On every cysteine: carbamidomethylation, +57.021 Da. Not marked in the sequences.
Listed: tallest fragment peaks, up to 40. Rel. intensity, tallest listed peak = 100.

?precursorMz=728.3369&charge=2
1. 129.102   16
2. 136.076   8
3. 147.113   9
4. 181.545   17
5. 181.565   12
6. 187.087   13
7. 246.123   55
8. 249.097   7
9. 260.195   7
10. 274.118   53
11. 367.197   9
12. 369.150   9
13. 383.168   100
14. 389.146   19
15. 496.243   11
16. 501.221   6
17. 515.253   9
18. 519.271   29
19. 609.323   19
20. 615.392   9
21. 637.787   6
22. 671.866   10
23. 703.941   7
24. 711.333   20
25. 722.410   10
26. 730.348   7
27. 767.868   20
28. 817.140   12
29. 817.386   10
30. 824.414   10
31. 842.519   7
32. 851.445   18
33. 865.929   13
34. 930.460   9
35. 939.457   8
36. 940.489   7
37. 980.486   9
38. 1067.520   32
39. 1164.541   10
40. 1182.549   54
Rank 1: SWDSEEILEGYK, 99%
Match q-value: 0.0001
Precursor neutral mass: 1454.659 Da
Annotation:
y1 147.113
y3 367.197
y4 496.243
y5 609.323
y6 722.410
y7 851.445
y8 980.486
y9 1067.520
y10 1182.549
b2 274.118
b3 389.146
y1-H2O 129.102
y10-H2O 1164.541
a2 246.123
immonium Y 136.076

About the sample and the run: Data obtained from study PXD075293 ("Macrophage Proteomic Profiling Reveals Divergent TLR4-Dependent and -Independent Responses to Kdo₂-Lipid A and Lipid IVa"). Taxonomy: Mus musculus. Sample details: strain: immortalized bone-marrow-derived macrophages (iBMDM); material: cells; genotype: wild type; treatment: Pam3CSK4 priming then transfected Kdo2-lipid A (double stimulation); time: 6 h priming then 24 h transfection. The peptides result from digestion with trypsin. Precursors were fragmented using HCD; instrument: LTQ Orbitrap Elite.